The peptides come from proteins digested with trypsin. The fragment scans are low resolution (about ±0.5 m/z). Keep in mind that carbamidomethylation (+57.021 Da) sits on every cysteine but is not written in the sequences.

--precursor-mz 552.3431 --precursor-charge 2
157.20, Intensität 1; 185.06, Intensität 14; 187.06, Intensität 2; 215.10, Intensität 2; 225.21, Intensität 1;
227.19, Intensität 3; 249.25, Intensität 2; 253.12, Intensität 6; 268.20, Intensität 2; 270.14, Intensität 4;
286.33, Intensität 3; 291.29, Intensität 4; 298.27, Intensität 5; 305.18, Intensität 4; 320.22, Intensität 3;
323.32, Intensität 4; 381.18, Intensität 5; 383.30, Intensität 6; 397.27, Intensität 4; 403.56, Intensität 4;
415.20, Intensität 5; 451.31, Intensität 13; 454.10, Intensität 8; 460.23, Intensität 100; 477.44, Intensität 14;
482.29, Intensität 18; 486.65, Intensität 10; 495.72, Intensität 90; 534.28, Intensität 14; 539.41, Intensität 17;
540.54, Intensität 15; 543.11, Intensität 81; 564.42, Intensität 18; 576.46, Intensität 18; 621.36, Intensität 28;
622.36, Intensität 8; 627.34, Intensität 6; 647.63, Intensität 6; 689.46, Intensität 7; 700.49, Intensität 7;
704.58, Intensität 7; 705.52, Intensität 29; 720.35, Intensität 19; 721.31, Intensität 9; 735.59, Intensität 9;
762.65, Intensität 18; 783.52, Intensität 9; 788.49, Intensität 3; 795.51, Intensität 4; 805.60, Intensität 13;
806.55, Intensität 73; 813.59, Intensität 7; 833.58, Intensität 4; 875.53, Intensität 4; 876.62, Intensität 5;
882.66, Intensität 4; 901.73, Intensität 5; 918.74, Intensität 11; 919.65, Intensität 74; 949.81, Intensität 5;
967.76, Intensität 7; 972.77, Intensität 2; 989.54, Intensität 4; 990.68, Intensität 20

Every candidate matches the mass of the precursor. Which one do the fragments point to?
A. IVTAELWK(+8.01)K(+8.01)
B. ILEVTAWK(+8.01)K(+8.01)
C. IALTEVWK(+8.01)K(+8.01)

C, namely IALTEVWK(+8.01)K(+8.01). b and y ions that find a matching peak: 7 for A, 8 for B and 15 for C.

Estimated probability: 99%
Annotation: 157.20 -> a2, 185.06 -> b2, 291.29 -> y2, 298.27 -> b3, 451.31 -> y7-H2O^2, 460.23 -> y7^2, 477.44 -> y3, 495.72 -> y8^2, 543.11 -> precursor-H2O^2, 576.46 -> y4, 627.34 -> b6, 705.52 -> y5, 788.49 -> y6-H2O, 795.51 -> b7-H2O, 806.55 -> y6, 813.59 -> b7, 919.65 -> y7, 990.68 -> y8